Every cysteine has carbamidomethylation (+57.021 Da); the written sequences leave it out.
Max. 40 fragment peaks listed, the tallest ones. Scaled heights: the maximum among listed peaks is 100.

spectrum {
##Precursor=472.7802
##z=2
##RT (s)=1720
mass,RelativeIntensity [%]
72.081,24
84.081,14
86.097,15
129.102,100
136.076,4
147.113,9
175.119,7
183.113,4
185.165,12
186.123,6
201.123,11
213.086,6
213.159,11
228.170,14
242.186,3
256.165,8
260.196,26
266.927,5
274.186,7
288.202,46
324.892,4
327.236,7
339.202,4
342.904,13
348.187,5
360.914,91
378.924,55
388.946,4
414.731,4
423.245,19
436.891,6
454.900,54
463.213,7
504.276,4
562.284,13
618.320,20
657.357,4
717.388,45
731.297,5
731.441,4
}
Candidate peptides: {"VKVNTDLR": "very strong, 99%"}
Modifications: none; Formula: C40H73N13O13; Calculated mass: 943.5451 Da; Error: +0.8 ppm; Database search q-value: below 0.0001; Protein match: NAD-disulfide oxidoreductase (BATR1942_13880, A0ABM5M0M1); Taxon: Bacillus atrophaeus; Measured neutral mass: 943.546 Da
Identified fragments: 72.081 immonium V, 84.081 immonium K-NH3, 86.097 immonium L/I, 175.119 y1, 228.170 b2, 288.202 y2, 327.236 b3, 414.731 y7-NH3^2, 423.245 y7^2, 504.276 y4, 618.320 y5, 657.357 b6, 717.388 y6

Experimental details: Sample species: Bacillus atrophaeus ATCC 9372. Experimental condition: strain: ATCC 9372; material: spores; extract: SDS-PAGE single band, trypsin digest. Enzymatic digestion was performed using trypsin. What were the spectra measured on? Q Exactive HF.